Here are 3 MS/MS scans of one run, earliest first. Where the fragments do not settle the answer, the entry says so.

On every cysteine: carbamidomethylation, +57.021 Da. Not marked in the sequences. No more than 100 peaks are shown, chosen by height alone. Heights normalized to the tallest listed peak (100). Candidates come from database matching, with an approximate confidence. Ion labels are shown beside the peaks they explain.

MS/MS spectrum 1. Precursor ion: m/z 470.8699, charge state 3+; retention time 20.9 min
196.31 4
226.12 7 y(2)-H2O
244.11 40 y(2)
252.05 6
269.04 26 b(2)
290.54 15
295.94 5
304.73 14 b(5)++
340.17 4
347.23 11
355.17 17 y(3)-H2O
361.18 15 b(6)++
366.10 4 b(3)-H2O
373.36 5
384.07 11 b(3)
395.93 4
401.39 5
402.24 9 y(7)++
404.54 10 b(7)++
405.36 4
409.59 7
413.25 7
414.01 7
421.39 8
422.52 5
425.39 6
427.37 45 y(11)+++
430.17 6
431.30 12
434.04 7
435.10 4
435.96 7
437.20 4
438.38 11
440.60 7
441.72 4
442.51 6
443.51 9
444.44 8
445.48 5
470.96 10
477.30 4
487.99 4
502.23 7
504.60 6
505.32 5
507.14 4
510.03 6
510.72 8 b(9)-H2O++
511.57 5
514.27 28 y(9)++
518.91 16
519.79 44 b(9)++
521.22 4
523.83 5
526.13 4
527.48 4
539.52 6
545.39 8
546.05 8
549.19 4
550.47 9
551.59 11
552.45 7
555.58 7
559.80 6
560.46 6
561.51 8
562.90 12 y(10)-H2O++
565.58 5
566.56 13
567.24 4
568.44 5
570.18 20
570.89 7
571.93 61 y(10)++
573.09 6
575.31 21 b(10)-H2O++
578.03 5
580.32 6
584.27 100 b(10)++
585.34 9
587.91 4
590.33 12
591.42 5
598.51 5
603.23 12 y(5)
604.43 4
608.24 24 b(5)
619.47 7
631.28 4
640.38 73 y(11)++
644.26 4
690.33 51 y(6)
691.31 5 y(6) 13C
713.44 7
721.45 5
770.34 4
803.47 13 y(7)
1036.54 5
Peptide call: MHDSHLSS(+27.99)DEPK
Chance of being right: 0.70
Lower-ranked matches: MHDSHLS(+27.99)SDEPK, 0.15

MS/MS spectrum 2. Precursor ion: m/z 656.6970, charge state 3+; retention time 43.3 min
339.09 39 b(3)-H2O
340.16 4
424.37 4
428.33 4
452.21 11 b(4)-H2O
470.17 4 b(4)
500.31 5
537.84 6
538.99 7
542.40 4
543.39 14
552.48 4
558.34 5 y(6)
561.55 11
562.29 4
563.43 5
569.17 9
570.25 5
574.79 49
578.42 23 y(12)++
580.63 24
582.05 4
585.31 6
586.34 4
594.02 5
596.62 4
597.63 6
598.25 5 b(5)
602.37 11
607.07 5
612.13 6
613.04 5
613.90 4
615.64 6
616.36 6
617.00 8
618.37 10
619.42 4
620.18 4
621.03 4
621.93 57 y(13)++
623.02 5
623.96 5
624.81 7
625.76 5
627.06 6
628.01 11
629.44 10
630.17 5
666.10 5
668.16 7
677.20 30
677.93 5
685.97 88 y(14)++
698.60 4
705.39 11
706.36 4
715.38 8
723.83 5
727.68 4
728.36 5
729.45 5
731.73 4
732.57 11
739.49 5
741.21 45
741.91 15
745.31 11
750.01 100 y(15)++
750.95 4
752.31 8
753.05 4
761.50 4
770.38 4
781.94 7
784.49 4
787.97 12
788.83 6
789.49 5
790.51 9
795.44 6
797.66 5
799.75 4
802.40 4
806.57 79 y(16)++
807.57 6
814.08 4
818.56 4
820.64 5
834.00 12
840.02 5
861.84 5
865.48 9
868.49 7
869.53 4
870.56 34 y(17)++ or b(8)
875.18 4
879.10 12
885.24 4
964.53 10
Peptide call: Q(+0.98)VQLQQSGAELVKPGASVK
Chance of being right: 0.95
Lower-ranked matches: none
Modifications: deamidation on Q1
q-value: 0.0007
Residues the ladder does not order: Q1-Q3, G8-K13, P14-K19

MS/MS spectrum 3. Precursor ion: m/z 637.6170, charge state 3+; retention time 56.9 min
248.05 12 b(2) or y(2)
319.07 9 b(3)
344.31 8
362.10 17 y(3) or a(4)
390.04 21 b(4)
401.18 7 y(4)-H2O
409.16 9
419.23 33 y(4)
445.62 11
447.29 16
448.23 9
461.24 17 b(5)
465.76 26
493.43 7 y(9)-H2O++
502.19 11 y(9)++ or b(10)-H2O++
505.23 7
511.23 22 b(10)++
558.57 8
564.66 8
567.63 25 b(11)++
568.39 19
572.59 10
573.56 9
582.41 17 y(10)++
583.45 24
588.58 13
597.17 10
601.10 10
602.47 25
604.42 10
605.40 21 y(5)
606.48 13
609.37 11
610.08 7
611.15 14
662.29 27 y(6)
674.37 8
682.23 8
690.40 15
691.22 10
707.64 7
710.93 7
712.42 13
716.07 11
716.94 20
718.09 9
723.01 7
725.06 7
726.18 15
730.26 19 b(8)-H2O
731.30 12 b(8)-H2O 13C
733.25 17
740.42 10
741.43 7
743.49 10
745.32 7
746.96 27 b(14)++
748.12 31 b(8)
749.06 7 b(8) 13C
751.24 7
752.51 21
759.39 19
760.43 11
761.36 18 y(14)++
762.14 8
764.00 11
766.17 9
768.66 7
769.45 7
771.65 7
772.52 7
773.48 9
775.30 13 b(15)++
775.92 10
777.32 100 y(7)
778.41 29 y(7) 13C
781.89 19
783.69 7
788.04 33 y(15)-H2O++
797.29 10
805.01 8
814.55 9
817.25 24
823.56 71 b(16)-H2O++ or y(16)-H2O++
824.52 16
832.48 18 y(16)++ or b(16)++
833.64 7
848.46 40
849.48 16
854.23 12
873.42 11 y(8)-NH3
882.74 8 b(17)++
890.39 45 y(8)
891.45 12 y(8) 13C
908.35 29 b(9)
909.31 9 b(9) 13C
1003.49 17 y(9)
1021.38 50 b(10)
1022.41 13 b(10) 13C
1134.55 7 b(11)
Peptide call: SCAAAGTECLIS(+27.99)GWGNTK
Chance of being right: 0.85
Lower-ranked matches: none
Modifications: formylation on S12
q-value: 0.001
Residues the ladder does not order: S1-A3, G6-E8, N16-T17

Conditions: Organisms in this study: Mus musculus and Rattus norvegicus. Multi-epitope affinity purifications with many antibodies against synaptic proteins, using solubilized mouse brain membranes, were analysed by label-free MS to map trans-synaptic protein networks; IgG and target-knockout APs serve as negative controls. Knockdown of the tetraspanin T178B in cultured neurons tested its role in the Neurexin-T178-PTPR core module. Conditions of this sample: material: brain membrane fraction; treatment: affinity purification with anti-NRX3; method: Orbitrap Elite, CID top10. Proteins were cut into peptides with trypsin. MS2 resolution: low (0.5 m/z tolerance).